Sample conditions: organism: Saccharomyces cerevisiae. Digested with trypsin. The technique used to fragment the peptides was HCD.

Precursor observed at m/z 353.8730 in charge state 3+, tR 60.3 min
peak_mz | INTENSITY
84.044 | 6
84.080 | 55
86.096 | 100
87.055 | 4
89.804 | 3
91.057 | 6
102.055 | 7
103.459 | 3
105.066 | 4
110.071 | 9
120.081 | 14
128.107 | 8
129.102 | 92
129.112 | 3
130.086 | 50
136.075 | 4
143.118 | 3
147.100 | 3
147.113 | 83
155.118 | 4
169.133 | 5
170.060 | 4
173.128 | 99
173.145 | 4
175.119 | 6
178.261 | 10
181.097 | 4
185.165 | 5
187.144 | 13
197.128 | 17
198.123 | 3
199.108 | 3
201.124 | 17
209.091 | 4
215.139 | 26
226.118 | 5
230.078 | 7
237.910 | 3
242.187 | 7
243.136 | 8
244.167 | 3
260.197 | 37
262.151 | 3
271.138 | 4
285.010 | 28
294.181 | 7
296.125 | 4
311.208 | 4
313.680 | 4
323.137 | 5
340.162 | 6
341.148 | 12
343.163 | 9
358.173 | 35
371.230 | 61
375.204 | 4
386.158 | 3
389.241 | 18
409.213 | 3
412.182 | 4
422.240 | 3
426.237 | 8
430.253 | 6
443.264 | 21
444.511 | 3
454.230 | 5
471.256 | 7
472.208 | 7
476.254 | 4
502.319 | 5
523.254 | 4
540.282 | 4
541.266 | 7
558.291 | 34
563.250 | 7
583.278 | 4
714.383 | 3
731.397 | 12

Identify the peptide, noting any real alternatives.
SIKNDIEIK
Assignment confidence: 0.99
Other possibilities: none

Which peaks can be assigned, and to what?
y(1) 147.113, y(2) 260.197, y(3) 389.241, y(4) 502.319, y(6) 731.397, y(7)++ 430.253, b(2) 201.124, b(4) 443.264, b(5) 558.291, y(1)-H2O 129.102, y(1)-NH3 130.086, y(2)-H2O 242.187, y(3)-H2O 371.230, b(3)-H2O 311.208, b(4)-NH3 426.237, b(5)-H2O 540.282, b(5)-NH3 541.266, b(5)-NH3++ 271.138, a(2) 173.128, internal IE-CO 215.139, internal ND 230.078, internal IE 243.136, internal NDI 343.163, internal KND 358.173, internal IKND 471.256, internal NDIE 472.208, imm(E-H2O) 84.044, imm(K-NH3) 84.080, imm(L/I) 86.096, imm(N) 87.055, imm(E) 102.055

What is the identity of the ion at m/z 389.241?
m/z 389.241 is y(3): the last 3 residues (EIK), charge 1+.